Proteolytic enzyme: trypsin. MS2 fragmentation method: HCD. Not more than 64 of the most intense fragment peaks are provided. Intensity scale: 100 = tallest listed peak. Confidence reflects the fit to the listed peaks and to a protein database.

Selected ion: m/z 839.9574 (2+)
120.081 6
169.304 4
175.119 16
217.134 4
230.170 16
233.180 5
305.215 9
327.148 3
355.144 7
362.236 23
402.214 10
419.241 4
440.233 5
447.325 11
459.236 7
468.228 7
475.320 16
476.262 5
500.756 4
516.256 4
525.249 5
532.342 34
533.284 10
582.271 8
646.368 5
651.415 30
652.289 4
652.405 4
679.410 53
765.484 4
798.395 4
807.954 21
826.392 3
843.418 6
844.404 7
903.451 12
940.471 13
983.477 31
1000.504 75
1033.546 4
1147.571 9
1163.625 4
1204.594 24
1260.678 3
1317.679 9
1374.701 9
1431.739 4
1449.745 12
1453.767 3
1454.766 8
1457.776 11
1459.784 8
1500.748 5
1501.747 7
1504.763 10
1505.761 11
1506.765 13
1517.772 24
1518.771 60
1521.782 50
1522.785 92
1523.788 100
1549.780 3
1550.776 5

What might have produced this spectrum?
(+304.21)-GLGFPPC(+57.02)LGGPFR
ID confidence: secure, 99%

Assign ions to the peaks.
- 1000.50: y9
- 679.41: b4
- 532.34: b3
- 983.48: y9-NH3
- 651.42: a4
- 1204.59: y11
- 362.24: b1
- 175.12: y1
- 475.32: b2
- 903.45: y8
- 447.33: a2
- 533.28: y5
- 402.21: y3-NH3
- 1317.68: y12
- 1147.57: y10
- 305.22: intact tag
- 582.27: internal-PPC(+57.02)LGG
- 468.23: internal-PPC(+57.02)L
- 355.14: internal-PPC(+57.02)
- 459.24: y4-NH3
- 120.08: immonium F
- 476.26: y4
- 646.37: y6
- 525.25: internal-PPC(+57.02)LG
- 516.26: y5-NH3
- 500.76: y9^2
- 419.24: y3
- 1033.55: b7
- 1260.68: b10

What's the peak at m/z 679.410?
The signal at m/z 679.410 is annotated b4: the first 4 residues (GLGF), charge 1+.

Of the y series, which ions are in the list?
y1, y3, y4, y5, y6, y8, y9, y10, y11 and y12.

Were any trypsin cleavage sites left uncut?
There are none.